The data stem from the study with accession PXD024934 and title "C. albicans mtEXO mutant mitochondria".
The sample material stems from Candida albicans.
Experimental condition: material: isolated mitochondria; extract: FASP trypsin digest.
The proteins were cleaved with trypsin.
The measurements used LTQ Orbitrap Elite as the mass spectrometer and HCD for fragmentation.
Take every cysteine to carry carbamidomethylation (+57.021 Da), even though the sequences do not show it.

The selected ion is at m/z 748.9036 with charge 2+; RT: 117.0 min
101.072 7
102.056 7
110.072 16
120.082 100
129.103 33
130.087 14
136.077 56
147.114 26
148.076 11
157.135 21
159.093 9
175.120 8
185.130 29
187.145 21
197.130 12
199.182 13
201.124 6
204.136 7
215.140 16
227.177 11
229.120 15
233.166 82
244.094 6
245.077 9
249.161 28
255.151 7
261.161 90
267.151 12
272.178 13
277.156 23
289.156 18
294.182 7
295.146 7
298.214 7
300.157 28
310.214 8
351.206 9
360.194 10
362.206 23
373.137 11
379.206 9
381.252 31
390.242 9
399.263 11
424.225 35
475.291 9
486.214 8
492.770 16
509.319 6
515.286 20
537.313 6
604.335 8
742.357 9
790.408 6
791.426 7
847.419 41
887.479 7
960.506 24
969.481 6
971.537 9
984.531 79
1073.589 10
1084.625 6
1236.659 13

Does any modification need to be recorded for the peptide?
No reportable modification.

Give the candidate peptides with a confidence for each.
FIYLLGADEITNK
Confidence: fairly confident, 90%

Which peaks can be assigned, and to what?
147.114 y1, 362.206 y3, 475.291 y4, 604.335 y5, 847.419 y8, 960.506 y9, 1073.589 y10, 261.161 b2, 424.225 b3, 537.313 b4, 1236.659 b11, 129.103 y1-H2O, 130.087 y1-NH3, 233.166 a2, 509.319 a4, 187.145 internal IT-CO, 197.130 internal IT-H2O, 199.182 internal LL-CO, 215.140 internal IT, 227.177 internal LL, 244.094 internal GAD, 245.077 internal DE, 249.161 internal IY-CO, 277.156 internal IY, 373.137 internal GADE, 390.242 internal IYL, 102.056 E immonium, 120.082 F immonium, 136.077 Y immonium
Likely co-fragmented peptide: AILTIPPNLAYGPR (2+), giving 175.120 y1, 185.130 b2, 298.214 b3, 399.263 b4, 887.479 y8, 984.531 y9